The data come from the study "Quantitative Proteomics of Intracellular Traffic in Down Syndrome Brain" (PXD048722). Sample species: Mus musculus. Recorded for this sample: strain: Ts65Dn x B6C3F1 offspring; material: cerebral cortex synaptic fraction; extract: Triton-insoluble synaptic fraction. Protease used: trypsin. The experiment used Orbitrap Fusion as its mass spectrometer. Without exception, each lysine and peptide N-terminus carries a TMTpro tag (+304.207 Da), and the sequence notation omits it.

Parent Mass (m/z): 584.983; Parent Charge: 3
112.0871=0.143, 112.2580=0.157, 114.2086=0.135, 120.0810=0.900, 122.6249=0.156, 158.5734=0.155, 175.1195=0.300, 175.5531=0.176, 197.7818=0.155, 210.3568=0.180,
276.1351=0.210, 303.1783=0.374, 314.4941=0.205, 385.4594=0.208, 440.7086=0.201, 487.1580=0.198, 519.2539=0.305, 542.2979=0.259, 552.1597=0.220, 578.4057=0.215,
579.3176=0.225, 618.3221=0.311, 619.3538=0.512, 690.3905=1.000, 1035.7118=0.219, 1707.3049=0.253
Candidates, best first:
* WQAFQAVVSEQR, very high
Modifications: only the fixed ones
Elemental formula: C73[13C]7H122N20[15N]2O22
Calculated mass: 1751.9280 Da
Cleavages seen: 6 of 11
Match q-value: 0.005
Source protein: Spectrin beta chain, erythrocytic (Sptb, P15508)
Position in protein: 928-939
Residues whose order the peaks leave open: W1-Q2, F4-V7, S9-E10
Marked peaks:
112.0871=0.143 = immonium R-NH3, 112.2580=0.157 = ?, 114.2086=0.135 = ?, 120.0810=0.900 = immonium F, 122.6249=0.156 = ?, 158.5734=0.155 = ?, 175.1195=0.300 = y1, 175.5531=0.176 = ?, 197.7818=0.155 = ?, 210.3568=0.180 = ?,
276.1351=0.210 = internal FQ, 303.1783=0.374 = y2, 314.4941=0.205 = ?, 385.4594=0.208 = ?, 440.7086=0.201 = ?, 487.1580=0.198 = ?, 519.2539=0.305 = y4, 542.2979=0.259 = ?, 552.1597=0.220 = ?, 578.4057=0.215 = ?,
579.3176=0.225 = ?, 618.3221=0.311 = y5, 619.3538=0.512 = b2, 690.3905=1.000 = b3, 1035.7118=0.219 = ?, 1707.3049=0.253 = ?